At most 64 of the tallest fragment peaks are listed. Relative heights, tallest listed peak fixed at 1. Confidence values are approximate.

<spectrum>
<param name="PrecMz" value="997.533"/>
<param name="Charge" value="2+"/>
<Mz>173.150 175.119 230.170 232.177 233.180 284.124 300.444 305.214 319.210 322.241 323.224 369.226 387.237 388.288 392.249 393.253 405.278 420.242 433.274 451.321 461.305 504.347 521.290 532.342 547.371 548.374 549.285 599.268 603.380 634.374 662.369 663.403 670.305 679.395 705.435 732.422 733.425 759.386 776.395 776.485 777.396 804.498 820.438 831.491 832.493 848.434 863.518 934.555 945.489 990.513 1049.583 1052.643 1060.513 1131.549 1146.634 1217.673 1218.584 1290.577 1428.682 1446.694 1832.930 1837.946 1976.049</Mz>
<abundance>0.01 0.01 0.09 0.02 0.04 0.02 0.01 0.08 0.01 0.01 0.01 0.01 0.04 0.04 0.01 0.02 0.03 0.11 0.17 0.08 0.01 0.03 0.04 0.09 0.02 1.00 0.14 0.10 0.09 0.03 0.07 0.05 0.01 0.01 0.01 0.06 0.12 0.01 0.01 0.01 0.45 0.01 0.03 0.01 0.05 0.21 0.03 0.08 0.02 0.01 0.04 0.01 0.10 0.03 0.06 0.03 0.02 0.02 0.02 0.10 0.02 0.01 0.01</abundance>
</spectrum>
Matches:
  [+304.2071]-DEIDAPN[+0.9840]ASLDPK[+304.2071] (almost certain)
Elemental formula: C74[13C]14H142N16[15N]4O31; Calculated monoisotopic mass: 1993.0501 Da; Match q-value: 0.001; Protein's organism: Homo sapiens; Neutral mass: 1993.051 Da; Stretches of unproven order: none
Peak labels: 284.12 (int. DAP); 305.21 (cleaved tag); 392.25 (a1); 420.24 (b1); 451.32 (y1); 521.29 (a2); 548.37 (y2); 549.29 (b2); 599.27 (int. PN[+0.9840]ASLD); 634.37 (a3); 662.37 (b3); 663.40 (y3); 759.39 (b4-H2O); 776.49 (y4); 777.40 (b4); 820.44 (a5); 848.43 (b5); 863.52 (y5); 934.56 (y6); 945.49 (b6); 1049.58 (y7); 1060.51 (b7); 1131.55 (b8); 1146.63 (y8); 1217.67 (y9); 1218.58 (b9); 1428.68 (b11-H2O); 1446.69 (b11)

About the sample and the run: Sample organism: Homo sapiens. The sample was digested using trypsin. Instrument for these spectra: Q Exactive HF-X. Fragment peaks have been charge-reduced to 1+ wherever their charge could be determined.